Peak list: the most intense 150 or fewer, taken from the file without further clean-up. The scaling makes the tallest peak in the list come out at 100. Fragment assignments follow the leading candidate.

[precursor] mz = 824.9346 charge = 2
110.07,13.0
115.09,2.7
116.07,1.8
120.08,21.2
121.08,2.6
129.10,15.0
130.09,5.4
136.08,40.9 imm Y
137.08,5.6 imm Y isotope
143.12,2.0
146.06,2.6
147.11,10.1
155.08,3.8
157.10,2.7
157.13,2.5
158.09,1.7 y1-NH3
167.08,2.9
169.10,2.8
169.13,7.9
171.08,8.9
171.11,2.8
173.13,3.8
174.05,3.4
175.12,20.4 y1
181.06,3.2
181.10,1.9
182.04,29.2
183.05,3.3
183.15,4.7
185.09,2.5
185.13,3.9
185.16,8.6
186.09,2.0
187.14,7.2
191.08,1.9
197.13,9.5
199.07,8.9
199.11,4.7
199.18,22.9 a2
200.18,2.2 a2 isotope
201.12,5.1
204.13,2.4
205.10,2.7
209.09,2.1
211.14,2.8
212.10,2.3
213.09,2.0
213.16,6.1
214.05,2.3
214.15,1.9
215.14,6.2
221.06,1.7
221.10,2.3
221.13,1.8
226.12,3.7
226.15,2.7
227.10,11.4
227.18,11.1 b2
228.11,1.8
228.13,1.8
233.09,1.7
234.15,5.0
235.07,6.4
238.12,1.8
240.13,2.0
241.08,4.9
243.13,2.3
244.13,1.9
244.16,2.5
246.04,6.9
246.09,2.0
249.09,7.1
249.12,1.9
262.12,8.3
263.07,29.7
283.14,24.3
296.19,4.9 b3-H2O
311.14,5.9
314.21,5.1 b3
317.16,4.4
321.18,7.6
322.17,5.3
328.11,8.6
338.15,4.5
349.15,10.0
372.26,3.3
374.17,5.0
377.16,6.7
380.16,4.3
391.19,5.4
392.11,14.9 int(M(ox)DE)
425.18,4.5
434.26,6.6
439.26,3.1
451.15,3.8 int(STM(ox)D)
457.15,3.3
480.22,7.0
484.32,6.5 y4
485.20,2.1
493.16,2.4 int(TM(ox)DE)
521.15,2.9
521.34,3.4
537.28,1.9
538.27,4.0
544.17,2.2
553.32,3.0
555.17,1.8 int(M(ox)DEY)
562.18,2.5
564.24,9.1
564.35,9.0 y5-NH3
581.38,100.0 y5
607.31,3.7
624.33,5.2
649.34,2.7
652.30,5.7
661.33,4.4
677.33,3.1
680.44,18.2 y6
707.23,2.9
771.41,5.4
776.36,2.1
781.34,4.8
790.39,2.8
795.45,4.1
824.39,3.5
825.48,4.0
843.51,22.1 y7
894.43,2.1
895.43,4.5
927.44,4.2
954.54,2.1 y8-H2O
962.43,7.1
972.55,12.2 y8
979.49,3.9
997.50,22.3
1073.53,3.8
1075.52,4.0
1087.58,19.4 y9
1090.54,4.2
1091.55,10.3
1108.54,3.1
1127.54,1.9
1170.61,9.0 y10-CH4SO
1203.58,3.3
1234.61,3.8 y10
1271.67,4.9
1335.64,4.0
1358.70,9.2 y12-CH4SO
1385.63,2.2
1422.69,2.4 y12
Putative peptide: LLSTM(ox)DEYVPPIVR - 0.99
Molecular formula: C74H121N17O23S; Calculated mass: 1647.8542 Da; Precursor mass error: +0.3 ppm; Backbone bonds with an ion: 10 of 13; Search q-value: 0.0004; Neutral mass: 1647.855 Da

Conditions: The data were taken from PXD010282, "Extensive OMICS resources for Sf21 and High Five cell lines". Species in the dataset: Spodoptera frugiperda and Trichoplusia ni. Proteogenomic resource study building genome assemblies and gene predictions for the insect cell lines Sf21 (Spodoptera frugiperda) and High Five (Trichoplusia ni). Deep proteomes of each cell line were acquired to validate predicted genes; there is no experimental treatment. Recorded for this sample: strain: Sf21; material: cells; extract: tryptic peptides, high pH reversed-phase prefractionated; method: MaxQuant Andromeda peak list, HCD FTMS. Enzymatic digestion was performed using trypsin. Processing: isotope clusters collapsed and converted to charge 1; other peaks left as measured.